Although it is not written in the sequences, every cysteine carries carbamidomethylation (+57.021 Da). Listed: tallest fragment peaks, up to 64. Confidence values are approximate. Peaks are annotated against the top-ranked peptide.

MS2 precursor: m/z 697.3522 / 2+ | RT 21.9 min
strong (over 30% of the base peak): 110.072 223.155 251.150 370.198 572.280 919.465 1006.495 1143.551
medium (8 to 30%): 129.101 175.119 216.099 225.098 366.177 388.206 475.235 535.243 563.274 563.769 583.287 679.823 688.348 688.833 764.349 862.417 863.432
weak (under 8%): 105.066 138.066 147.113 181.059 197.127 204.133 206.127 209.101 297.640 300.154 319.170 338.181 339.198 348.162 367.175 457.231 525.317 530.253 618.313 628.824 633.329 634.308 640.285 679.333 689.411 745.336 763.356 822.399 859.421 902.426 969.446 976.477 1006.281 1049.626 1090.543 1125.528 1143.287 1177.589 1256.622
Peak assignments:
mz,ion
175.119,y1 +R
618.313,y5
822.399,y7 +GF
919.465,y8 +P
1006.495,y9 +S
1143.551,y10 +H
572.280,y10^2+
1256.622,y11 +L
628.824,y11^2+
251.150,b2 +HL
388.206,b3 +H
475.235,b4 +S
902.426,y8-NH3
1125.528,y10-H2O
563.274,y10-H2O^2+
563.769,y10-NH3^2+
370.198,b3-H2O
457.231,b4-H2O
223.155,a2
688.348,prec-H2O^2+
688.833,prec-NH3^2+
225.098,int. HS
338.181,int. LHS
110.072,imm. H
Leading candidate: HLHSPGFLTNDR, near certain
Mods: none | Monoisotopic mass: 1392.6898 Da | Error: +0.0 ppm | Explained intensity: 74% | Cleavages seen: 7 of 11 | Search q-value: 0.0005 | Observed mass: 1392.690 Da
Looks chimeric with: SQSNIVEVSESGR/2 at m/z 696.34, with b2 216.099, y3 319.170, b5 530.253, y5 535.243, y7 763.356

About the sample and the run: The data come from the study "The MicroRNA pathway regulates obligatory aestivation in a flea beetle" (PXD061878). Taxonomy: Psylliodes chrysocephalus. The proteins underwent trypsin digestion. Acquisition: HCD on Q Exactive.